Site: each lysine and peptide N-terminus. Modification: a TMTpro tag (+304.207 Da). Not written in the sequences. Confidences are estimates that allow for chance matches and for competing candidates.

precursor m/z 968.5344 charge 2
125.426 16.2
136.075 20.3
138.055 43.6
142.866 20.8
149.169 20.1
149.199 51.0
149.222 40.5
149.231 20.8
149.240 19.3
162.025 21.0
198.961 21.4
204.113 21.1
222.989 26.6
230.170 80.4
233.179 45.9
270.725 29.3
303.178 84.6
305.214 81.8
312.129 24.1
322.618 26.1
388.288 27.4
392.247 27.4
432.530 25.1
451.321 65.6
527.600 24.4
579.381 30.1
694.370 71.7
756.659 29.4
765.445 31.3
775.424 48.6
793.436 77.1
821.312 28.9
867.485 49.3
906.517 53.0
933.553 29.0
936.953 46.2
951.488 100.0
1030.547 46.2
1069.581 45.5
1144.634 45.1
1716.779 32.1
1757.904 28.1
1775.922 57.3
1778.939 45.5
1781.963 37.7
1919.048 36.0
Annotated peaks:
- y1, 451.321
- y2, 579.381
- y5, 867.485
- y6, 1030.547
- b1, 392.247
- b4, 694.370
- b5, 793.436
- b6, 906.517
- b7, 1069.581
- b5-H2O, 775.424
- a5, 765.445
- immonium Y, 136.075
- whole tag, 305.214
Assignment: SSQSVLYSSNQK (0.99)
Modified residues: only the fixed ones
Elemental formula: C71[13C]14H140N18[15N]4O28
Share of listed intensity explained: 35%
Bonds covered: 7 of 11
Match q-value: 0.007
Observed mass: 1935.054 Da

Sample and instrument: The specimen is from Mus musculus. Conditions of this sample: strain: C57BL/6J; genotype: wild type; mixed in run: ages 6, 15, 24 and 30 months. Digestion protease: trypsin. Recorded on Orbitrap Fusion Lumos.